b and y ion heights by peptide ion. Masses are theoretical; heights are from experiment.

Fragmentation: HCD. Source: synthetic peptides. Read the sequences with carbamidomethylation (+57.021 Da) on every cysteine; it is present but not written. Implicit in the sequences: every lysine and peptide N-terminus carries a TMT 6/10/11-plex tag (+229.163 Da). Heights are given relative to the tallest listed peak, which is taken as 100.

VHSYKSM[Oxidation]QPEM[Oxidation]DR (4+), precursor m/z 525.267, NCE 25
[
1025.4027:3% [y8]
938.3706:2% [y7]
816.8816:3% [y11(2+)]
791.3352:13% [y6]
718.3920:22% [b8(2+)]
691.8339:10% [y9(2+)]
663.2767:98% [y5]
654.3627:19% [b7(2+)]
641.9830:4% [b12(3+)]
580.8450:8% [b6(2+)]
566.2239:8% [y4]
554.6289:4% [b10(3+)]
553.3296:2% [b3]
544.9235:4% [y11(3+)]
537.3290:22% [b5(2+)]
513.2050:3% [y8(2+)]
511.6147:2% [b9(3+)]
479.2638:100% [b8(3+)]
469.6890:2% [y7(2+)]
466.2975:16% [b2]
437.1813:7% [y3]
436.5776:31% [b7(3+)]
387.5658:10% [b6(3+)]
358.7001:4% [b4(2+)]
358.5551:14% [b5(3+)]
332.1420:31% [y5(2+)]
329.2386:4% [b1]
290.1459:2% [y2]
277.1684:9% [b3(2+)]
233.6524:8% [b2(2+)]
175.1190:13% [y1]
]

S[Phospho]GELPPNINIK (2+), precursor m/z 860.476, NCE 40
[
1323.7833:3% [y10]
1137.7194:6% [y8]
1024.6353:85% [y7]
927.5825:35% [y6]
830.5297:13% [y5]
793.3694:2% [b5]
716.4868:18% [y4]
696.3167:34% [b4]
603.4027:55% [y3]
583.2326:57% [b3]
569.3633:4% [y8(2+)]
512.8213:31% [y7(2+)]
489.3598:38% [y2]
464.2949:6% [y6(2+)]
454.1900:4% [b2]
397.1686:20% [b1]
376.2757:100% [y1]
]

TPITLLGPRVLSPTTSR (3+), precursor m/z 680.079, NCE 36
[
932.5589:15% [b16(2+)]
925.5920:10% [b7]
889.0429:8% [b15(2+)]
868.5705:14% [b6]
860.4836:13% [y8]
854.5094:100% [y16(2+)]
838.5190:14% [b14(2+)]
805.9830:4% [y15(2+)]
761.4152:16% [y7]
755.4865:22% [b5]
749.4410:7% [y14(2+)]
739.4688:23% [b12(2+)]
698.9172:3% [y13(2+)]
695.9528:6% [b11(2+)]
648.3311:13% [y6]
642.4024:22% [b4]
639.4108:3% [b10(2+)]
589.8766:7% [b9(2+)]
585.8331:6% [y11(2+)]
561.2991:11% [y5]
557.3224:3% [y10(2+)]
541.3547:6% [b3]
363.1987:2% [y3]
331.2179:40% [b1]
281.1532:1% [y5(2+)]
262.1510:3% [y2]
175.1190:22% [y1]
]

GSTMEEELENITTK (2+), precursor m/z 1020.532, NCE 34
[
1565.7930:8% [y11]
1563.7410:15% [b12]
1462.6932:42% [b11]
1434.7526:27% [y10]
1349.6093:42% [b10]
1305.7100:30% [y9]
1235.5663:50% [b9]
1176.6674:25% [y8]
1106.5237:38% [b8]
1047.6248:42% [y7]
993.4396:83% [b7]
934.5406:42% [y6]
864.3970:53% [b6]
805.4981:55% [y5]
735.3544:52% [b5]
691.4551:27% [y4]
606.3119:35% [b4]
578.3711:100% [y3]
477.3234:69% [y2]
475.2714:29% [b3]
376.2757:79% [y1]
374.2237:19% [b2]
287.1917:18% [b1]
]

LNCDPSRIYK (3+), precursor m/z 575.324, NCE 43
[
992.6090:1% [y6]
732.3548:63% [b4]
691.3584:3% [y9(2+)]
674.8477:1% [b9(2+)]
652.4232:17% [y3]
617.3278:10% [b3]
539.3391:31% [y2]
536.7740:2% [b7(2+)]
496.8082:100% [y6(2+)]
457.2972:13% [b2]
448.2818:3% [y5(2+)]
404.7657:3% [y4(2+)]
376.2757:25% [y1]
343.2543:19% [b1]
]

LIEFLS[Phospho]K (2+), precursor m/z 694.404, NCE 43
[
845.5334:10% [b5]
732.4493:17% [b4]
585.3809:48% [b3]
456.3383:33% [b2]
376.2757:43% [y1]
343.2543:100% [b1]
]

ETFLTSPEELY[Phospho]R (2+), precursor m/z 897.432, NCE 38
[
1619.7444:10% [b11]
1435.6505:25% [y11]
1376.7147:5% [b10]
1334.6028:16% [y10]
1263.6306:18% [b9]
1187.5344:22% [y9]
1134.5880:15% [b8]
1074.4503:35% [y8]
973.4026:29% [y7]
908.4927:46% [b6]
886.3706:51% [y6]
821.4606:51% [b5]
789.3179:3% [y5]
720.4130:63% [b4]
660.2753:19% [y4]
607.3289:84% [b3]
531.2327:42% [y3]
460.2605:65% [b2]
418.1486:17% [y2]
359.2128:100% [b1]
175.1190:69% [y1]
]

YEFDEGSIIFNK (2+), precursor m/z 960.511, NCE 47
[
1283.6357:3% [b9]
1170.5516:5% [b8]
1057.4675:34% [b7]
970.4355:32% [b6]
913.4141:28% [b5]
863.5552:2% [y5]
784.3715:96% [b4]
750.4711:13% [y4]
669.3445:20% [b3]
637.3871:26% [y3]
522.2761:100% [b2]
490.3187:29% [y2]
393.2336:87% [b1]
376.2757:41% [y1]
]

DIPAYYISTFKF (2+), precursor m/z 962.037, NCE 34
[
1578.8770:2% [y11]
1465.7928:31% [y10]
1368.7401:3% [y9]
1297.7030:6% [y8]
1253.6615:2% [b9]
1152.6139:3% [b8]
1134.6396:11% [y7]
1065.5818:9% [b7]
971.5764:13% [y6]
952.4977:14% [b6]
879.4976:12% [b11(2+)]
858.4922:22% [y5]
789.4344:15% [b5]
771.4603:12% [y4]
670.4125:12% [y3]
626.3711:14% [b4]
555.3340:7% [b3]
523.3442:16% [y2]
458.2812:68% [b2]
345.1971:100% [b1]
]

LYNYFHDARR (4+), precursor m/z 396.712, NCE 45
[
620.3605:14% [b3]
517.2841:3% [y4]
506.3176:28% [b2]
402.2572:6% [y3]
401.2094:4% [y6(2+)]
343.2543:100% [b1]
331.2201:1% [y2]
327.6751:11% [y5(2+)]
259.1457:5% [y4(2+)]
201.6322:31% [y3(2+)]
175.1190:63% [y1]
]

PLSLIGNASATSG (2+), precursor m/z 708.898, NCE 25
[
1153.6779:65% [b10]
1082.6407:45% [b9]
995.6087:67% [b8]
924.5716:38% [b7]
810.5287:14% [b6]
753.5072:100% [b5]
640.4232:38% [b4]
527.3391:9% [b3]
440.3070:10% [b2]
335.1561:16% [y4]
264.1190:57% [y3]
163.0713:14% [y2]
]